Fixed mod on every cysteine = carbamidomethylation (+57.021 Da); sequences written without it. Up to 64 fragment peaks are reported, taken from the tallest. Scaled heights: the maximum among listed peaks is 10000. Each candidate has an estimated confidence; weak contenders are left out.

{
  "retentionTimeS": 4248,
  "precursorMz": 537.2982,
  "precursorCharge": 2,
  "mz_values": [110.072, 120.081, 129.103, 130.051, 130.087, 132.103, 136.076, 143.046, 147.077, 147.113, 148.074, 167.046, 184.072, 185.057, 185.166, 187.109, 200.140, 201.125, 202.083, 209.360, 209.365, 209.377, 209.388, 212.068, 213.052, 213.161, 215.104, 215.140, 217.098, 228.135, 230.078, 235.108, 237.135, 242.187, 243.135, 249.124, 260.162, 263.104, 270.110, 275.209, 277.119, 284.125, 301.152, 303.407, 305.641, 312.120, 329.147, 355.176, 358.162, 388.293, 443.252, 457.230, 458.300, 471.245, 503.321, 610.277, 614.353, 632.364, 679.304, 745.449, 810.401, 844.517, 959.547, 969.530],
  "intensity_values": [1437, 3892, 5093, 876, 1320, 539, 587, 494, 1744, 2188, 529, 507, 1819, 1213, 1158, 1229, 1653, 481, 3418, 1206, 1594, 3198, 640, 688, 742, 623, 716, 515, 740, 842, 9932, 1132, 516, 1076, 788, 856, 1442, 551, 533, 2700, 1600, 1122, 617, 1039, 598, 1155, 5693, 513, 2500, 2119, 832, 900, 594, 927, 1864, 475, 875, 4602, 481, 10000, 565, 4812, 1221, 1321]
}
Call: NDVLEDIKK - confident
Elemental formula: C46H80N12O17 | Calculated monoisotopic mass: 1072.5764 Da | Explained intensity: 65% | Bonds covered: 8 of 8 | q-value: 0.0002 | Protein match: SD19268p (Dmel\CG8778, A1Z934) | Observed mass: 1072.582 Da | Peptide ends: one end was not made by the enzyme | Residues whose order the peaks leave open: none
Explained peaks: y1+ at 147.11; y2+ at 275.21; y3+ at 388.29; y4+ at 503.32; y5+ at 632.36; y6+ at 745.45; y7+ at 844.52; y8+ at 959.55; b2+ at 230.08; b3+ at 329.15; y1-H2O+ at 129.10; y1-NH3+ at 130.09; y5-H2O+ at 614.35; b2-H2O+ at 212.07; b2-NH3+ at 213.05; b3-NH3+ at 312.12; a2+ at 202.08; a3+ at 301.15; int VL-CO at 185.17; int DV-CO at 187.11; int VL at 213.16; int DV at 215.10; int LE-CO at 215.14; int IK at 242.19; int LE at 243.14; int LED at 358.16; int DVLE at 457.23; int LEDI at 471.25

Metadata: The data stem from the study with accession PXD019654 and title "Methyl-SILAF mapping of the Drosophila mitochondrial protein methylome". The biological material was derived from Drosophila melanogaster. Protease: trypsin. These are HCD spectra.